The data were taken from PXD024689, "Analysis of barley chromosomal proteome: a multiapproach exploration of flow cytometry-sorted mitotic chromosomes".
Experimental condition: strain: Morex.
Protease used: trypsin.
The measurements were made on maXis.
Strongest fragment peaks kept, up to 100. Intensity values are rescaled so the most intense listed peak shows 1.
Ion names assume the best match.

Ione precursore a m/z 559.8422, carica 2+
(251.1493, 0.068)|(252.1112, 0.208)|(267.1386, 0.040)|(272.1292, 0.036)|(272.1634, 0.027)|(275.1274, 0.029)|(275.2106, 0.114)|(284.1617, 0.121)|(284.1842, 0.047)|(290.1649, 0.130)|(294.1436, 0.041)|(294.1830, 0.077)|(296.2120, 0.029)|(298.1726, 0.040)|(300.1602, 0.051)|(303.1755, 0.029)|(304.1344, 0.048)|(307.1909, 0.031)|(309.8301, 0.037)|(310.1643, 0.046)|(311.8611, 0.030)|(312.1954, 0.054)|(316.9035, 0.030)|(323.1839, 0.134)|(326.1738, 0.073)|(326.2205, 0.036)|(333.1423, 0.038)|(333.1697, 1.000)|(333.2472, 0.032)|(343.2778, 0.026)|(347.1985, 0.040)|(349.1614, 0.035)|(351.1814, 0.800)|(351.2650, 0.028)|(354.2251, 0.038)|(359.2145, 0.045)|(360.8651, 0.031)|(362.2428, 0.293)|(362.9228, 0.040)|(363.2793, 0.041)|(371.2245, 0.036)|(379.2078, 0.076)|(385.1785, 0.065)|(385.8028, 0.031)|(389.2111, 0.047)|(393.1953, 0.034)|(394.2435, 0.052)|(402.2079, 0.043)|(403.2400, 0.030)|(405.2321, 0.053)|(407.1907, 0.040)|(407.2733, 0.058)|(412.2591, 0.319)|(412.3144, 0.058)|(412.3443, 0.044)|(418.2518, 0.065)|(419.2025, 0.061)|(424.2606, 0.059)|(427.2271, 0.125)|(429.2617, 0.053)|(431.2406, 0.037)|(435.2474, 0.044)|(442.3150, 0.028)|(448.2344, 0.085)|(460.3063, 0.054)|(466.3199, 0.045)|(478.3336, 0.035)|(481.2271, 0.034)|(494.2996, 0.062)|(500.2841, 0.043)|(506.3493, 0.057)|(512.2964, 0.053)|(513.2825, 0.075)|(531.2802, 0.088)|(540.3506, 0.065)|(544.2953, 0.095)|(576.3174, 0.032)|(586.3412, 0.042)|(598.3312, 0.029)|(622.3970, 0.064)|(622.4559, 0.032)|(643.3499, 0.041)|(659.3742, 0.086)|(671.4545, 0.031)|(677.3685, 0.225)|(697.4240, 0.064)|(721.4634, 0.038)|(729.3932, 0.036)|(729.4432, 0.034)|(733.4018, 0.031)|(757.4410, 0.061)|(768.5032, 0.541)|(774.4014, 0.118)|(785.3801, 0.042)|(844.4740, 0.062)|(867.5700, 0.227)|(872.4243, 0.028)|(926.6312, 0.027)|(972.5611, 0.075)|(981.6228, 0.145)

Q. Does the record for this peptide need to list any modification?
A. The answer is no.

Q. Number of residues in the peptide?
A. 10 residues long.

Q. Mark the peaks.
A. y2 at 275.21; y3 at 362.24; y6 at 671.45; y7 at 768.50; y8 at 867.57; y9 at 981.62; b2 at 252.11; b3 at 351.18; b4 at 448.23; b7 at 757.44; b8 at 844.47; b9 at 972.56; y5-H2O at 540.35; b3-H2O at 333.17; b5-NH3 at 544.30; a3 at 323.18; a7 at 729.44; internal PVS at 284.16; internal PVSK at 412.26; internal NVPI at 424.26; internal PIPVS at 494.30; internal PIPVSK at 622.40

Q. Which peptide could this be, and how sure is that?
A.
1. HNVPIPVSKK: 99%

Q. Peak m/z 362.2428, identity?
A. m/z 362.2428 is identified as y3, representing the last 3 residues (SKK), charge 1+.

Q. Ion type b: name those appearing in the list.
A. b2, b3, b4, b7, b8 and b9.